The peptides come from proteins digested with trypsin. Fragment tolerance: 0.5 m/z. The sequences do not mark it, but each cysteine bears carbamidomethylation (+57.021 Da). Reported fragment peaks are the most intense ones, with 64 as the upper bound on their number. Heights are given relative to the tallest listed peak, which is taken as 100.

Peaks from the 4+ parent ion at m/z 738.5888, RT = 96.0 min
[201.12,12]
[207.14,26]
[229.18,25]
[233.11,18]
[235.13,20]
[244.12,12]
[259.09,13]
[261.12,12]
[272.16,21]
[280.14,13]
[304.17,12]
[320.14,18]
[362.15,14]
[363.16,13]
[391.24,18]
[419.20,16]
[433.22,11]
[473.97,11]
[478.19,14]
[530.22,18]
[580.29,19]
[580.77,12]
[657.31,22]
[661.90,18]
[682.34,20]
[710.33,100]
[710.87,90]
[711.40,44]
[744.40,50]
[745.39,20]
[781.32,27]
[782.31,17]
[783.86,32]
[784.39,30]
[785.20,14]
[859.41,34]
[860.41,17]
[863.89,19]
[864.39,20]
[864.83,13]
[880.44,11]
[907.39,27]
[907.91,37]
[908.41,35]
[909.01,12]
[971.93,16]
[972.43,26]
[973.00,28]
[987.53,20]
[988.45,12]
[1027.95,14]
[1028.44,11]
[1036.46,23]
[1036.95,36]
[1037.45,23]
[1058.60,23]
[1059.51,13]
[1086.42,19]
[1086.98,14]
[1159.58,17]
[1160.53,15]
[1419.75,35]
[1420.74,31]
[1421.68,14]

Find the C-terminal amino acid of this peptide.
Residue: arginine (R).

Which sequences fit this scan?
YAQDFGVVEESCFPYTAKDSPCKPR
Probability: 0.99

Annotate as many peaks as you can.
207.14 [a2], 235.13 [b2], 272.16 [y2], 473.97 [y12(3+)], 478.19 [b4], 580.29 [y10(2+)], 657.31 [y5], 661.90 [y11(2+)], 682.34 [b6], 710.33 [y12(2+)], 744.40 [y6], 745.39 [y6 M+1], 781.32 [b7], 782.31 [b7 M+1], 783.86 [y13(2+)], 859.41 [y7], 860.41 [y7 M+1], 863.89 [y14(2+) or y22(3+)], 880.44 [b8], 907.91 [y15(2+)], 972.43 [y16(2+)], 987.53 [y8], 988.45 [y8 M+1], 1036.95 [y17(2+)], 1058.60 [y9], 1059.51 [y9 M+1], 1086.42 [y18(2+)], 1159.58 [y10], 1160.53 [y10 M+1], 1419.75 [y12], 1420.74 [y12 M+1]

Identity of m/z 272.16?
m/z 272.16 is labelled y2, which refers to the last 2 residues (PR), charge 1+.

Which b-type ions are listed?
b2, b4, b6, b7 and b8.

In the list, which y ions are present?
y2, y5, y6, y7, y8, y9, y10, y11, y12, y13, y15, y16, y17 and y18.

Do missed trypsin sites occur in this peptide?
1 skipped, after K18.